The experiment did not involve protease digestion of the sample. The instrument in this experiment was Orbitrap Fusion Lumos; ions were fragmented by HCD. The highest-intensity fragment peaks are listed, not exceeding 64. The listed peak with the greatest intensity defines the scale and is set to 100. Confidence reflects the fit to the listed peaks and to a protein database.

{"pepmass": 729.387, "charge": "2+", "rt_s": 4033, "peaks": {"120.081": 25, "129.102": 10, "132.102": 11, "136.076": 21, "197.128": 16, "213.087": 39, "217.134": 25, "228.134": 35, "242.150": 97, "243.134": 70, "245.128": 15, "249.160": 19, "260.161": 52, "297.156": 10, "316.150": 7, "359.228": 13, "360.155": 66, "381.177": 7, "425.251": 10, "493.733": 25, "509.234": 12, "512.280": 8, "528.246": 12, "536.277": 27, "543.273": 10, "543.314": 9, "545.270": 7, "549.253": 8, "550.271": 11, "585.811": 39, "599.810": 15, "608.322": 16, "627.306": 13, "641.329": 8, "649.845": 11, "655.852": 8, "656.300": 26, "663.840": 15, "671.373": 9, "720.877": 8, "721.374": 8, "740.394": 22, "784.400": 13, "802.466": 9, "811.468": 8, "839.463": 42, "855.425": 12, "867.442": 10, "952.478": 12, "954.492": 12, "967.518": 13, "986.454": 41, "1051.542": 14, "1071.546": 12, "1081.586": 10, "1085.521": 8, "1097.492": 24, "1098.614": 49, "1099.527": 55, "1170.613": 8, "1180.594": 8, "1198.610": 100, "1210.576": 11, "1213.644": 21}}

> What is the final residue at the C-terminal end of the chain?
That is leucine or isoleucine (L/I).

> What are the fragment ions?
132.102 y1+ +L | 260.161 y2+ +Q | 359.228 y3+ +V | 802.466 y7+ | 1098.614 y10+ +PAQ | 1213.644 y11+ +D | 655.852 y12++ +P | 245.128 b2+ +FP | 360.155 b3+ +D | 528.246 b5+ +PA | 656.300 b6+ +Q | 784.400 b7+ +K | 986.454 b9+ +SD | 493.733 b9++ | 550.271 b10++ +I | 1198.610 b11+ +V | 599.810 b11++ | 663.840 b12++ +Q | 242.150 y2-H2O+ | 243.134 y2-NH3+ | 1081.586 y10-NH3+ | 1180.594 b11-H2O+ | 217.134 a2+ | 1170.613 a11+ | 720.877 p-NH3++ | 213.087 internal PD | 228.134 internal VQ | 297.156 internal PAQ | 316.150 internal SDI | 381.177 internal PDPA | 425.251 internal PAQK | 509.234 internal PDPAQ | 512.280 internal PAQKS | 627.306 internal PAQKSD | 120.081 Imm-F | 721.374 p-NH3++ iso1

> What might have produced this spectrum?
FPDPAQKSDIVQL - 99%

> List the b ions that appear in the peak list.
b2, b3, b5, b6, b7, b9, b10, b11 and b12.

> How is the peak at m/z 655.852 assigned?
m/z 655.852 corresponds to y12++, i.e. the last 12 residues (PDPAQKSDIVQL), charge 2+.